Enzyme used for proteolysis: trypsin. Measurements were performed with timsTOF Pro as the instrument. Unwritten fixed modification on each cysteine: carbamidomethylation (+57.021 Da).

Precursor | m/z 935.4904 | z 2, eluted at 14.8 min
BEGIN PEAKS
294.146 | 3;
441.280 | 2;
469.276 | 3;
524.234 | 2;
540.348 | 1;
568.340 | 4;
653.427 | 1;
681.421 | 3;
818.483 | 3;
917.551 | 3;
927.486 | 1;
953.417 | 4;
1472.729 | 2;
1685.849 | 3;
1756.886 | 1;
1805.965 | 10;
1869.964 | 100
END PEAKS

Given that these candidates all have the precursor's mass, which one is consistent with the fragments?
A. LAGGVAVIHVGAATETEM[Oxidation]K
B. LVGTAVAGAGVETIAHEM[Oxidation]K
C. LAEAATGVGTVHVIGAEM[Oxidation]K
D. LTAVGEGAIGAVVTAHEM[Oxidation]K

A
Matched b and y ions by option: 11 for A, 2 for B, 3 for C and 2 for D.

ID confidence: 0.99
Fragment ions:
* 294.146 = y2
* 441.280 = a6
* 469.276 = b6
* 524.234 = y4
* 540.348 = a7
* 568.340 = b7
* 653.427 = a8
* 681.421 = b8
* 818.483 = b9
* 917.551 = b10
* 953.417 = y9
* 1472.729 = y14
* 1685.849 = y17
* 1756.886 = y18
* 1869.964 = precursor